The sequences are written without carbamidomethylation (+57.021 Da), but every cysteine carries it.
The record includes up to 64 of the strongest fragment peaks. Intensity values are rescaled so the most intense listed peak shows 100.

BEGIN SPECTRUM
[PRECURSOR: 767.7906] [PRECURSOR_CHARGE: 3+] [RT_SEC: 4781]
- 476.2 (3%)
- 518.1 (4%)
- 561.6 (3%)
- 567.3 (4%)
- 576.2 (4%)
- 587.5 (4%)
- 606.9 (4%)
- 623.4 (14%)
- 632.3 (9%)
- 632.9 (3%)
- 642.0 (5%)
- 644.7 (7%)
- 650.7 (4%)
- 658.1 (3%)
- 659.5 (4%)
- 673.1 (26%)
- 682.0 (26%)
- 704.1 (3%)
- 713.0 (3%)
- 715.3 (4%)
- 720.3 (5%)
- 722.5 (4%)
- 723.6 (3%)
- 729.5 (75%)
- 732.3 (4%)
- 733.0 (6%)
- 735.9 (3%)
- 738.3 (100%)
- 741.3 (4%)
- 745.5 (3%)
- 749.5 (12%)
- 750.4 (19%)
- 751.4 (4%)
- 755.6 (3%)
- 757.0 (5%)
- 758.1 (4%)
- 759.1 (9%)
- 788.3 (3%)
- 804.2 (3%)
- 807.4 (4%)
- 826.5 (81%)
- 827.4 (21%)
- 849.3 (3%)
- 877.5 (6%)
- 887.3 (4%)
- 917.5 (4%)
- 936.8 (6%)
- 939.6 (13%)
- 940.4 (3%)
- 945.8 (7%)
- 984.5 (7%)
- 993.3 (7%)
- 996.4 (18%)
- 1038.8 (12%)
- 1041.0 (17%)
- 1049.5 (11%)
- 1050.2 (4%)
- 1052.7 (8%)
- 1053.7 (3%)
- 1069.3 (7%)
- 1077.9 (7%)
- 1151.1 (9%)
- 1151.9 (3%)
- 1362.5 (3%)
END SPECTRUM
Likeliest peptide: FYTPPNFVLALVLPSIVILGK (0.50); or FYTPPNFVLALVLPSIVLLGK (0.50)
These differ only by I and L, which have the same mass.
What each peak is, taking the likeliest candidate: 729.5 y7 | 826.5 y8 | 939.6 y9 | 1038.8 y10 | 996.4 y19^2+ | 720.3 b6 | 632.3 b11^2+ | 682.0 b12^2+ | 738.3 b13^2+ | 993.3 b18^2+ | 1049.5 b19^2+ | 623.4 b11-H2O^2+ | 673.1 b12-H2O^2+ | 827.4 y8 isotope

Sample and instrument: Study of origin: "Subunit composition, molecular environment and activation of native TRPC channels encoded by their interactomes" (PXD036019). The study's record names Mus musculus and Rattus norvegicus. Brain plasma membrane-enriched fractions solubilised in ComplexioLyte CL-47 or CL-91; anti-TRPC antibody affinity purification on Dynabeads; SDS-PAGE, lanes split at 50 kDa, in-gel tryptic digest; nanoLC C18, positive-mode DDA on LTQ Orbitrap XL or Q Exactive HF-X. The sample: material: brain plasma membrane-enriched fraction; extract: solubilised in ComplexioLyte CL-91. Cleavage enzyme: trypsin. Fragmentation used: CID. The fragment scans are low resolution (about ±0.5 m/z).